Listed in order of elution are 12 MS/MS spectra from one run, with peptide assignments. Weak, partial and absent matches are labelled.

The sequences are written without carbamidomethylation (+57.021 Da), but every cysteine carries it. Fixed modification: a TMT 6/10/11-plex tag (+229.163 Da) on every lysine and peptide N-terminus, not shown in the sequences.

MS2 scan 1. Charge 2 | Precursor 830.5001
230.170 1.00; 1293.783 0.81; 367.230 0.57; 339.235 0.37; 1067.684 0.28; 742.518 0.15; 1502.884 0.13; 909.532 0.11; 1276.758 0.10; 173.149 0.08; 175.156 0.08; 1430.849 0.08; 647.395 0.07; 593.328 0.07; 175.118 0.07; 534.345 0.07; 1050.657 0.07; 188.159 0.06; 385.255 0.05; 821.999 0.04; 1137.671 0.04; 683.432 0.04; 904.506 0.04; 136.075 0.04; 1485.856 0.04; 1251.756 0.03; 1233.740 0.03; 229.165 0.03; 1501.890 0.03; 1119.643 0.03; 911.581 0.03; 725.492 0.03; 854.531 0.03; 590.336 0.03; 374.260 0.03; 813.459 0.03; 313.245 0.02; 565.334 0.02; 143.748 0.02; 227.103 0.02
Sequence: HPEPVEKPLR, 0.80
Annotation: 175.118 y1, 227.103 PE internal, 230.170 whole tag, 339.235 a1, 367.230 b1, 385.255 y3, 534.345 y7 2+, 565.334 a3, 593.328 b3, 647.395 y9 2+, 683.432 PVEK internal, 725.492 y4-NH3, 742.518 y4, 821.999 p-NH3 2+, 854.531 y5-NH3, 909.532 PEPVEK internal, 1050.657 y7-NH3, 1067.684 y7, 1276.758 y9-NH3, 1293.783 y9

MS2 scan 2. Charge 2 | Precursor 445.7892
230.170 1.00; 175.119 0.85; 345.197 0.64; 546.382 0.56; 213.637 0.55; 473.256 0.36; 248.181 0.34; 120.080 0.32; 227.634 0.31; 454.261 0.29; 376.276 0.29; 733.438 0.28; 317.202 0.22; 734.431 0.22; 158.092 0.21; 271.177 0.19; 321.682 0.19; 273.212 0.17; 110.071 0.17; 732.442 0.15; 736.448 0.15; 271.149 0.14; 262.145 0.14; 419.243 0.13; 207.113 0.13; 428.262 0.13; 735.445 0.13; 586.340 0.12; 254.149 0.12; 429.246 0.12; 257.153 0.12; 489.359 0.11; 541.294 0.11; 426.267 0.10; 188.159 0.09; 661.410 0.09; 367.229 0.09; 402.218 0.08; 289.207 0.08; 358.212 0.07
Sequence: not identified

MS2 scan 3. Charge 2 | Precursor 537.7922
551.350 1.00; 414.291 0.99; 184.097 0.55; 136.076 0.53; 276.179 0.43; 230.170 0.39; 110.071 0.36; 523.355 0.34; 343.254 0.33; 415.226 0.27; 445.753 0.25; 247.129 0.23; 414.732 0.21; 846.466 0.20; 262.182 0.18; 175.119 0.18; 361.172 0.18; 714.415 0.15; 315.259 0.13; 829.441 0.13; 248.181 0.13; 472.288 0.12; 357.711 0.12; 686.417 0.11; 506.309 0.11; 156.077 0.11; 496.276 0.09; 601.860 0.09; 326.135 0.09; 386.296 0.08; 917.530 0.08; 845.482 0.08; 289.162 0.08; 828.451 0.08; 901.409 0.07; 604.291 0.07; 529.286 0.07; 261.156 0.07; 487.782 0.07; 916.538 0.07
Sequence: no reliable match

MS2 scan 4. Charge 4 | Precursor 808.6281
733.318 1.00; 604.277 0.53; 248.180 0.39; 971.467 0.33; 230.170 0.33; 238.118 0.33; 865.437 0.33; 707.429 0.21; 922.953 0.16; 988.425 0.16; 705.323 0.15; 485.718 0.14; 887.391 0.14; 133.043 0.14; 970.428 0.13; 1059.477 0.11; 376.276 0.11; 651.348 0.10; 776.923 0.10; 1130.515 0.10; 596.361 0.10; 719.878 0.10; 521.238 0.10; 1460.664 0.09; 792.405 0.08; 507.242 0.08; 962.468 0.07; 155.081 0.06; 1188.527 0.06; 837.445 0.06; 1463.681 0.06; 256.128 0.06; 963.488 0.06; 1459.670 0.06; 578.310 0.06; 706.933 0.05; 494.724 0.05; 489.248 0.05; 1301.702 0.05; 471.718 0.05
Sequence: not identified

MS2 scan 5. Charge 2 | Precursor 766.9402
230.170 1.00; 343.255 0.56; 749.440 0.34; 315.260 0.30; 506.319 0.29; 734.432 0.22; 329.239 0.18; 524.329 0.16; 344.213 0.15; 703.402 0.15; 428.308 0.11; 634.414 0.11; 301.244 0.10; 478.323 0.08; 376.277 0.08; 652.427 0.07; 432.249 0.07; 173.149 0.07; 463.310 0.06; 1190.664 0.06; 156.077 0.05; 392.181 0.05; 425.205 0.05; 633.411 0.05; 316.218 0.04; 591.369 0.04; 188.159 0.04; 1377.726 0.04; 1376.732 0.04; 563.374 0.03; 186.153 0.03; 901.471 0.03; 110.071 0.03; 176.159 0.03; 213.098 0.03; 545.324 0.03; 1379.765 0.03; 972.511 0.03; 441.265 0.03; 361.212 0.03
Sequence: NPASSVDAVSK, 0.60
Annotation: 230.170 whole tag, 316.218 a1, 344.213 b1, 376.277 y1, 441.265 b2, 463.310 y2, 633.411 y4

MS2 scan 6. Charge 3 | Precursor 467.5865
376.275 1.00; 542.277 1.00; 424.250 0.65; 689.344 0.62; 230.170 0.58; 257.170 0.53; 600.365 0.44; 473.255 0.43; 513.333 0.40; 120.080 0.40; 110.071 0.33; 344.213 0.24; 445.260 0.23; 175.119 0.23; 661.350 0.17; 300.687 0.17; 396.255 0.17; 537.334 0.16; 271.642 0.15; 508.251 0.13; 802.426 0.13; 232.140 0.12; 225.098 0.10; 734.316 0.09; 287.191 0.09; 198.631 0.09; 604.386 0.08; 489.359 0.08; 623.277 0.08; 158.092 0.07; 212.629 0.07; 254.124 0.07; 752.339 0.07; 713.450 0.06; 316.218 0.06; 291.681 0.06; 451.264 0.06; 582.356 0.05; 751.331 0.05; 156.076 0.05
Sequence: not identified

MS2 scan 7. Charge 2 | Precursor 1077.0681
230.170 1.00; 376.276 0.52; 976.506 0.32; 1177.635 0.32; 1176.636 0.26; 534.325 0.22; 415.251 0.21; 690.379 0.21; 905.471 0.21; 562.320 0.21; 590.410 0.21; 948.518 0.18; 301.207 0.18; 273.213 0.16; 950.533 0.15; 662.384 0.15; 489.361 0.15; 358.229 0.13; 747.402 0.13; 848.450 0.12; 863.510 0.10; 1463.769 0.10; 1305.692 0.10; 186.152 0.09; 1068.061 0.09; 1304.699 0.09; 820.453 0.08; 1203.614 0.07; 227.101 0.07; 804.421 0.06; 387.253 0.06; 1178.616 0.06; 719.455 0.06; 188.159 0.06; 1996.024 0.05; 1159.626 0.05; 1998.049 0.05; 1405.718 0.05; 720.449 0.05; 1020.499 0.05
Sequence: no reliable match
A peptide near this m/z would explain some peaks: AGGFQGTGAPESGSETLK, 2+, precursor 1076.56. Ions: 358.229 b2, 376.276 y1, 415.251 b3, 489.361 y2, 562.320 b4, 590.410 y3, 690.379 b5, 719.455 y4, 747.402 b6, 848.450 b7, 905.471 b8, 950.533 y7, 976.506 b9, 1176.636 y9

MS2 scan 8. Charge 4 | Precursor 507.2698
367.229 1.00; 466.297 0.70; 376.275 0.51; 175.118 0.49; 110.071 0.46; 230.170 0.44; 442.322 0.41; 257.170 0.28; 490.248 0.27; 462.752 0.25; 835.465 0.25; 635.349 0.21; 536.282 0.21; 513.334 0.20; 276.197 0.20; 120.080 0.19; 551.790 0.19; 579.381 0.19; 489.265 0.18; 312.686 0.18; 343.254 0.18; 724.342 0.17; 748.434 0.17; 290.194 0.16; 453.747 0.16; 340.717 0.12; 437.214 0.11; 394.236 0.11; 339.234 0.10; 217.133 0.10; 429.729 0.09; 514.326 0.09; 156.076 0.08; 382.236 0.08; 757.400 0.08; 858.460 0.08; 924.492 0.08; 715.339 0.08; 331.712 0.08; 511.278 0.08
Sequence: LVHTEDPFTDEHK, 0.98
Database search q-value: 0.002
Annotation: 110.071 immonium H, 120.080 immonium F, 230.170 whole tag, 257.170 y2 2+, 290.194 b3 2+, 312.686 y3-H2O 2+, 331.712 b4-H2O 2+, 340.717 b4 2+, 343.254 b1, 376.275 y1, 429.729 y5 2+, 442.322 b2, 453.747 b6-H2O 2+, 462.752 b6 2+, 511.278 b7 2+, 513.334 y2, 551.790 y7 2+, 579.381 b3, 715.339 y10-H2O 2+, 724.342 y10 2+, 757.400 y4, 924.492 b6

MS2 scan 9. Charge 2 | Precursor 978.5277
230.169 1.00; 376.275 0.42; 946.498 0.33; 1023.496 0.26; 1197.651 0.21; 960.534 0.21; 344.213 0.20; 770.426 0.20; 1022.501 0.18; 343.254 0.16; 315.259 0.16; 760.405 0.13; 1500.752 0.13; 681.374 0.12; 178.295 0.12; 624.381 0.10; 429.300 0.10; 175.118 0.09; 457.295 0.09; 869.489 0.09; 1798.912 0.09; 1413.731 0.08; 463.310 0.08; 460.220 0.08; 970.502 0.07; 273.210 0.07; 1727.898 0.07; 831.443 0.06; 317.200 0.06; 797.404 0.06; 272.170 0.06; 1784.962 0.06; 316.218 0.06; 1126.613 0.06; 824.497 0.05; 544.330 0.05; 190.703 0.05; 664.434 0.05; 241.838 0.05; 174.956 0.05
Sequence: no reliable match
A peptide near this m/z would explain some peaks: NLSTDASTNTVPVVGPR, 2+, precursor 979.03. Ions: 175.118 y1, 272.170 y2, 457.295 b2, 544.330 b3, 624.381 y6, 760.405 b5, 824.497 y8, 831.443 b6, 1197.651 y12, 1413.731 y14

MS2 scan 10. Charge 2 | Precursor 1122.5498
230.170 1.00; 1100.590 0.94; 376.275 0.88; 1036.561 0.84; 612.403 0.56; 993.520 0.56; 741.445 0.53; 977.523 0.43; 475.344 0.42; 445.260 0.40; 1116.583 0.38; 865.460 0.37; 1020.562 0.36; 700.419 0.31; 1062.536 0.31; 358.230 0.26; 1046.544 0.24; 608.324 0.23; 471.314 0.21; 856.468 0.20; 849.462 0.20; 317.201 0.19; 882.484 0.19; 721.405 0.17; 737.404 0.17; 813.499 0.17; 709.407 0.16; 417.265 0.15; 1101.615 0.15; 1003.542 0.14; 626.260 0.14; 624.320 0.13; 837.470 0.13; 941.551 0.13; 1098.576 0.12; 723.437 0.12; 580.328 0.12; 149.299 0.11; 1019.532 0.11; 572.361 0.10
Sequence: none found

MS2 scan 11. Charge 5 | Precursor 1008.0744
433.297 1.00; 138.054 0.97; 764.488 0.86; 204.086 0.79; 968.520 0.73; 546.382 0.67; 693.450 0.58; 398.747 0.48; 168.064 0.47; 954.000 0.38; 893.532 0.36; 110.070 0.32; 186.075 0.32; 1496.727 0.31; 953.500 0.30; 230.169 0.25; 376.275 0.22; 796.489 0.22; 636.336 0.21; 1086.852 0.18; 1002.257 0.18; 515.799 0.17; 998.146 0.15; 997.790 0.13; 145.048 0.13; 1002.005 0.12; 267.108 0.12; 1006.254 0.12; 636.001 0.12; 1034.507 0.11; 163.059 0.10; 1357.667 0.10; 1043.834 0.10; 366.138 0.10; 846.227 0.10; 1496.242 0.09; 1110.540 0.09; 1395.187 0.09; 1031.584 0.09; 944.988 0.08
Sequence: none found

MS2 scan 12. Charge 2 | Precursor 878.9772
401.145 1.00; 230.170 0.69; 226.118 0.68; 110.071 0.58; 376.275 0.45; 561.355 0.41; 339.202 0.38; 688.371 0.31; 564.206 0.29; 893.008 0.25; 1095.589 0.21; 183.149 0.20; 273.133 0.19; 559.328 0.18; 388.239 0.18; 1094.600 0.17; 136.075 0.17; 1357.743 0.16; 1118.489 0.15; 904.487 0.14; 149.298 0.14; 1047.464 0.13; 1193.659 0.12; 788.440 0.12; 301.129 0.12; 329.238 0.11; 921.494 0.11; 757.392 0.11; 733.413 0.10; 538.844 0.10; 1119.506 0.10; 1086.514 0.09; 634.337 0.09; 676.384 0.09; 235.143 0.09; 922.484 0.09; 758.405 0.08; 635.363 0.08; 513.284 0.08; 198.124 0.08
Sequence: no reliable match

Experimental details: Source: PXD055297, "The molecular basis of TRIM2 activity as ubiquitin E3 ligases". Organisms in this study: Homo sapiens and Mus musculus. The sample: method: TMT isobaric labelling, high pH reversed-phase fractionation, nanoLC-MS/MS DDA; fraction: fraction 10. Enzymatic digestion was performed using trypsin. The fragmentation method was HCD.